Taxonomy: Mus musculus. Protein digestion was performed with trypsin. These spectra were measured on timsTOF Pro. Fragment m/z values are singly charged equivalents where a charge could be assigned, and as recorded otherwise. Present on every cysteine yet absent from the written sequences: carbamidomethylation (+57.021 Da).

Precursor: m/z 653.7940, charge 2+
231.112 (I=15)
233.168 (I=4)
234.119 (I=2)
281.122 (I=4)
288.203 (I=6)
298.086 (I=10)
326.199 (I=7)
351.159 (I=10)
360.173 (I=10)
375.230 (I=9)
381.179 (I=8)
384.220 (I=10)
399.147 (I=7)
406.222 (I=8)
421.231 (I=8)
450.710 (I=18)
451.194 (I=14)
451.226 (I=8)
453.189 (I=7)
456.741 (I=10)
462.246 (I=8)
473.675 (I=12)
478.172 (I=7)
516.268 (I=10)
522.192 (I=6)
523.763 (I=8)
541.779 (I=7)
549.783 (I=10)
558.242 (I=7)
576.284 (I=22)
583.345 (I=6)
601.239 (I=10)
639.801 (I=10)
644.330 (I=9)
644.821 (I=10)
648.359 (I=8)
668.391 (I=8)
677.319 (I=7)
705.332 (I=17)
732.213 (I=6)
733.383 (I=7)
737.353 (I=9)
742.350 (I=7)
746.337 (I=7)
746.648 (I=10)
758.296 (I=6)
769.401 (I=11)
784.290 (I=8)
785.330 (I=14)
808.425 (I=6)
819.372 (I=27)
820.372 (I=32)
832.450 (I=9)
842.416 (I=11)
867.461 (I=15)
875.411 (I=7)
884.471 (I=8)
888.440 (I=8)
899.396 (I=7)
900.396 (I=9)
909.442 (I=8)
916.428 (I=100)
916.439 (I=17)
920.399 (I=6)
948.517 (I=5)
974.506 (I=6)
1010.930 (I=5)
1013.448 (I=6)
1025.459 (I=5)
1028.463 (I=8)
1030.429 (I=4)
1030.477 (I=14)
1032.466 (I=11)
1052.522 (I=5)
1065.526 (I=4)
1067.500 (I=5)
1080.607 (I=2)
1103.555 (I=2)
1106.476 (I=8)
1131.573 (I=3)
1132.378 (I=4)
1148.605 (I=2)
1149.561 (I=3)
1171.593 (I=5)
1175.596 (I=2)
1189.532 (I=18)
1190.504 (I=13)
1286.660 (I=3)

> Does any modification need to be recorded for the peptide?
None to report.

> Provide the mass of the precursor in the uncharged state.
Subtract 1.00728 from the m/z and multiply the result by 2: 1305.573 Da.

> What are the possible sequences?
EFNPNEQSWR
Assignment confidence: secure, 99%

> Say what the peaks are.
916.428 -> y7 | 819.372 -> y6 | 576.284 -> y4 | 705.332 -> y5 | 1030.477 -> y8 | 899.396 -> y7-NH3 | 1013.448 -> y8-NH3

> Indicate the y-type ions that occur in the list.
y4, y5, y6, y7 and y8.

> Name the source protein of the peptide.
DnaJ homolog subfamily A member 4 (Dnaja4, Q9JMC3), residues 366 to 375.

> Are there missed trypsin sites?
Missed cleavages: none.

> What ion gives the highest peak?
m/z 916.428 is labelled y7, which refers to the last 7 residues (PNEQSWR), charge 1+.